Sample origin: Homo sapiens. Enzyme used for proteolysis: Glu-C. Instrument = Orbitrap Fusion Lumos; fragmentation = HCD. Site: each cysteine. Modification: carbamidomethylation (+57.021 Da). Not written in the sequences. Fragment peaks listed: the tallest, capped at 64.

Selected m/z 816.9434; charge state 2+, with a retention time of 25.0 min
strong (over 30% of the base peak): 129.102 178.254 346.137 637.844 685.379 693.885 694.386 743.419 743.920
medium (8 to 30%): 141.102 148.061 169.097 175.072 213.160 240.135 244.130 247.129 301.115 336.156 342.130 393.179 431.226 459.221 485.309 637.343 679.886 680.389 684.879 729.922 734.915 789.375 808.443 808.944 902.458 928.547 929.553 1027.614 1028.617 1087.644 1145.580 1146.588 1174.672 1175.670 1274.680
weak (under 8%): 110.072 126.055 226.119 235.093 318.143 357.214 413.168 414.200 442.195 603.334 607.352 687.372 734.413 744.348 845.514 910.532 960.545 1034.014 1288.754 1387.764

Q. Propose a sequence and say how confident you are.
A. SSGNISKDLKDKIVE
Match confidence: 99%

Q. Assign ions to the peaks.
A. y1 at 148.061 | y2 at 247.129 | y5 at 603.334 | y9 at 1087.644 | y10 at 1174.672 | b2 at 175.072 | b4 at 346.137 | b5 at 459.221 | b8 at 789.375 | b9 at 902.458 | b11 at 1145.580 | b12^2 at 637.343 | b13^2 at 693.885 | b14^2 at 743.419 | b5-17 at 442.195 | b13-18^2 at 684.879 | b14-18^2 at 734.413 | a4 at 318.143 | a5 at 431.226 | int KDL at 357.214 | int KDLK at 485.309 | b13^2 iso1 at 694.386 | b14-18^2 iso1 at 734.915 | b11 iso1 at 1146.588

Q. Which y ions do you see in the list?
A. y1, y2, y5, y9 and y10.